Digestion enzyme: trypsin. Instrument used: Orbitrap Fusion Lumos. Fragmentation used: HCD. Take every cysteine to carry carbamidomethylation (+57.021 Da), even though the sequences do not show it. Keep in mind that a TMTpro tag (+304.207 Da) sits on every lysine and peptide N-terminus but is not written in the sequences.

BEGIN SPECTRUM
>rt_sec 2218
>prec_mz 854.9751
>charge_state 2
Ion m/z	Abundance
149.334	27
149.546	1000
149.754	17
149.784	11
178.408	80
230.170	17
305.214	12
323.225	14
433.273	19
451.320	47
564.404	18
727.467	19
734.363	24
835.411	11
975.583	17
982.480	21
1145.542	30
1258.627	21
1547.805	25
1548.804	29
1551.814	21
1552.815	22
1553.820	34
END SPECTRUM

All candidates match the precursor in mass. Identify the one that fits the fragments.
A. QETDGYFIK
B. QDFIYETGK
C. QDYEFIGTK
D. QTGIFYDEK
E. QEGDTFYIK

Final answer: E, QEGDTFYIK.

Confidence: highly likely, 90%
Marked peaks:
451.32: y(1)
564.40: y(2)
727.47: y(3)
975.58: y(5)
433.27: b(1)
734.36: b(4)
835.41: b(5)
982.48: b(6)
1145.54: b(7)
1258.63: b(8)
305.21: cleaved tag